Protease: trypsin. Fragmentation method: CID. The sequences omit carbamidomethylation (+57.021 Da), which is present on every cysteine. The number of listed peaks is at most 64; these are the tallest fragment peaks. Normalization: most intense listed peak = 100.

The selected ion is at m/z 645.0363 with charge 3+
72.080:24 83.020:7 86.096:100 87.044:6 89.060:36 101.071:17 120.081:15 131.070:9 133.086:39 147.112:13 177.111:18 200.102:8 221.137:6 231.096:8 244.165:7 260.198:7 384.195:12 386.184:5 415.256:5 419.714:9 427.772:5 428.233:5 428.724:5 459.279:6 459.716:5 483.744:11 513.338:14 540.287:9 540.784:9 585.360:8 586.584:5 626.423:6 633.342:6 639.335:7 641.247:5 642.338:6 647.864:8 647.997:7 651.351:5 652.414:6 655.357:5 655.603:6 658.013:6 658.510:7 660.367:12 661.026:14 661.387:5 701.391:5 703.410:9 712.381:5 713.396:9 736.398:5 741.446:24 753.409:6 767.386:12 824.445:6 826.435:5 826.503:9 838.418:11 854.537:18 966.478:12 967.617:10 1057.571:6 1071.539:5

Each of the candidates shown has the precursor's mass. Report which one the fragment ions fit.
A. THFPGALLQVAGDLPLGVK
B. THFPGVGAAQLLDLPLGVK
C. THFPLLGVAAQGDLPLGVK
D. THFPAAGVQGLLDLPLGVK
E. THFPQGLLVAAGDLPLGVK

It is B, THFPGVGAAQLLDLPLGVK. b and y ions that find a matching peak: 5 for A, 16 for B, 5 for C, 11 for D and 5 for E.

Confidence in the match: 99%
Peak annotations:
mz,ion
147.112,y1
513.338,y5
626.423,y6
741.446,y7
854.537,y8
427.772,y8++
967.617,y9
386.184,b3
639.335,b6
767.386,b8
384.195,b8++
838.418,b9
419.714,b9++
966.478,b10
483.744,b10++
540.287,b11++
200.102,AQ internal
72.080,immonium V
86.096,immonium L/I
101.071,immonium Q
120.081,immonium F
540.784,b11++ M+1